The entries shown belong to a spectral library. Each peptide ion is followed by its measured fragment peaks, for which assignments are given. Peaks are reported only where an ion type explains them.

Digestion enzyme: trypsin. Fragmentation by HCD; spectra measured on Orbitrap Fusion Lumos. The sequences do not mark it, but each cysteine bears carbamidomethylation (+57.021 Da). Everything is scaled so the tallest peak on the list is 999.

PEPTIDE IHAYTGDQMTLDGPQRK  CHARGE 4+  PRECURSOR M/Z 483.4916
110.072 215 immonium H
129.103 858 y1-H2O
130.087 215 y1-NH3
136.076 999 immonium Y
147.113 339 y1
251.152 298 b2
293.178 339 y5^2
322.189 375 b3
350.692 167 y6^2
407.234 175 y7^2
457.759 492 y8^2
485.254 193 b4
523.276 311 y9^2
568.293 173 b5-H2O
578.797 256 y10-NH3^2
585.349 490 y5
643.323 180 b6
700.376 359 y6
758.350 130 b7
813.461 112 y7
886.409 110 b8
Reliability: near certain, 99%